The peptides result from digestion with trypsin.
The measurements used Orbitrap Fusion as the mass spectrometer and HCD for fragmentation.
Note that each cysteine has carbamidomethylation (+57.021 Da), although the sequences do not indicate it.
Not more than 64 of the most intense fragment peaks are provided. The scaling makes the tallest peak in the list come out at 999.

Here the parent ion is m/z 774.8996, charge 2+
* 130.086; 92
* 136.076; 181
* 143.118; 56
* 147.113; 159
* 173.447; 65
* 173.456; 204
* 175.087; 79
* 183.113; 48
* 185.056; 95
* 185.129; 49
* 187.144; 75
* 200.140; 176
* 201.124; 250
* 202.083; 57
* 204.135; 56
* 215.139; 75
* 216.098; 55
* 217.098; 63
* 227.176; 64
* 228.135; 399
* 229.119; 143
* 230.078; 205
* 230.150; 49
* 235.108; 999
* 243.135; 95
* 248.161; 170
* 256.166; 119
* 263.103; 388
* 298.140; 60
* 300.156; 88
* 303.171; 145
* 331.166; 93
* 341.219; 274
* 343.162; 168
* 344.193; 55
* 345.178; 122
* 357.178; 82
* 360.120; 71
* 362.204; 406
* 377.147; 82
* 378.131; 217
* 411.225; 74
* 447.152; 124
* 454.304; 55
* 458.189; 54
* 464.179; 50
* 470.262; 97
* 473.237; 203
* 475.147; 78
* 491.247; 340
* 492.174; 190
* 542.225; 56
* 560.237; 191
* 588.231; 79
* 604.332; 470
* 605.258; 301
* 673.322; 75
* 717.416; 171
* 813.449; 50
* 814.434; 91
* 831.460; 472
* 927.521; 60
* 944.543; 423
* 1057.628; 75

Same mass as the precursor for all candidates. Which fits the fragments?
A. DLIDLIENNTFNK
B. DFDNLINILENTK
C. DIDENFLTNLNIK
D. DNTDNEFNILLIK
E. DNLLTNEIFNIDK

Which one? B, DFDNLINILENTK.

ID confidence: very strong
Assigned peaks:
y(1) 147.113
y(2) 248.161
y(3) 362.204
y(4) 491.247
y(5) 604.332
y(6) 717.416
y(7) 831.460
y(8) 944.543
y(9) 1057.628
b(2) 263.103
b(3) 378.131
b(4) 492.174
b(5) 605.258
y(1)-17 130.086
y(2)-18 230.150
y(3)-18 344.193
y(3)-17 345.178
y(4)-18 473.237
y(7)-18 813.449
y(7)-17 814.434
y(8)-17 927.521
b(3)-18 360.120
b(4)-17 475.147
b(5)-17 588.231
a(2) 235.108
a(4) 464.179
int. NL-28 200.140
int. DN-28 202.083
int. LE-28 215.139
int. NT 216.098
int. LI 227.176
int. NL 228.135
int. DN 230.078
int. LE 243.135
int. NLI 341.219
int. DNL 343.162
int. LEN 357.178
int. FDN 377.147
int. LINI 454.304
int. NILE 470.262